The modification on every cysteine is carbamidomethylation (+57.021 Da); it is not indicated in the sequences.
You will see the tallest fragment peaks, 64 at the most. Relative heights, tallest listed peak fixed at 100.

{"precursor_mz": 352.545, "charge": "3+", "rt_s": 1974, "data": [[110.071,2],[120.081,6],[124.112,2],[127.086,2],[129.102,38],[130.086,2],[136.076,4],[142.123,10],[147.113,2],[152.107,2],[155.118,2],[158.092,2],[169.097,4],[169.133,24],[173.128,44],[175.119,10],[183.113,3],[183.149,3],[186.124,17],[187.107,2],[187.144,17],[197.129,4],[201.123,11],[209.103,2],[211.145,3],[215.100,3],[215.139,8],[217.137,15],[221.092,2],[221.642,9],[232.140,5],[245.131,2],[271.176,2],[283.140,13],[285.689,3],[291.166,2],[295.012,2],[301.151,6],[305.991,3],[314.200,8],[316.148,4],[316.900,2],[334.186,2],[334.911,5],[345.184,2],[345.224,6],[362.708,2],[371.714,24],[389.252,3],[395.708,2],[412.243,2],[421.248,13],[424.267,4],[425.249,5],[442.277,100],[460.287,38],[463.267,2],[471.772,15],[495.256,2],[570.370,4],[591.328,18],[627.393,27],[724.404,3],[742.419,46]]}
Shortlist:
  ITVDGKPLGR - 0.99
Chemical formula: C46H82N14O14 | Monoisotopic mass: 1054.6135 Da | Intensity explained: 65% | Cleavages seen: 9 of 9
Fragment assignments: 442.277 is y4, 742.419 is y7, 173.128 is internal TV-CO, 627.393 is y6, 371.714 is y7(2+), 187.144 is a2, 186.124 is internal GK, 471.772 is y9(2+), 421.248 is y8(2+), 201.123 is internal TV, 175.119 is y1, 221.642 is y4(2+), 314.200 is y6(2+), 215.139 is b2, 301.151 is internal DGK, 345.224 is y3, 232.140 is y2, 425.249 is y4-NH3, 424.267 is y4-H2O, 197.129 is b2-H2O, 316.148 is internal TVD, 570.370 is y5, 183.113 is internal TV-H2O, 183.149 is internal PL-CO, 724.404 is y7-H2O, 215.100 is internal VD, 211.145 is internal PL, 285.689 is y5(2+), 187.107 is internal VD-CO, 412.243 is y8-H2O(2+), 158.092 is y1-NH3, 362.708 is y7-H2O(2+)

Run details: Material from Homo sapiens was analysed. MS/MS fragmentation: HCD.